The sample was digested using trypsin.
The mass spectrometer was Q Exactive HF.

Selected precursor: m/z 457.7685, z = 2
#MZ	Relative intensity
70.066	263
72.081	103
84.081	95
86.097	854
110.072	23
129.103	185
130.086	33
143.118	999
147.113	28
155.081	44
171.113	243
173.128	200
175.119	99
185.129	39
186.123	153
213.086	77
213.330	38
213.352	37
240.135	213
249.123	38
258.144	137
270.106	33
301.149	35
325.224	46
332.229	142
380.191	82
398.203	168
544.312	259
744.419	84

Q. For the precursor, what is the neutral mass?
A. By the relation M = (m/z − 1.00728) × 2, M is 913.522 Da.

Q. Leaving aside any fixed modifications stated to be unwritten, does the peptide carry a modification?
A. Negative.

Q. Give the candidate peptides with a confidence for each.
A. GLSLPDGKK
Confidence: high

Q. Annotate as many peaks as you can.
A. 143.118 [a2], 86.097 [imm L/I], 70.066 [imm P], 544.312 [y5], 171.113 [b2], 240.135 [b3-H2O], 129.103 [y1-H2O], 398.203 [int(PDGK)], 186.123 [int(GK)], 332.229 [y3], 258.144 [b3], 84.081 [imm K-NH3], 744.419 [y7], 213.086 [int(PD)], 301.149 [int(DGK)], 270.106 [int(PDG)], 130.086 [y1-NH3], 147.113 [y1]

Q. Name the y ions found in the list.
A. y1, y3, y5 and y7.

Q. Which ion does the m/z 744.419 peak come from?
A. The ion y7 gives the peak at m/z 744.419; it corresponds to the last 7 residues (SLPDGKK), charge 1+.

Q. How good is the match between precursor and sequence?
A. The mass error is -0.9 ppm, as the calculated m/z is 457.7689.

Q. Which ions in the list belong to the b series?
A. b2 and b3.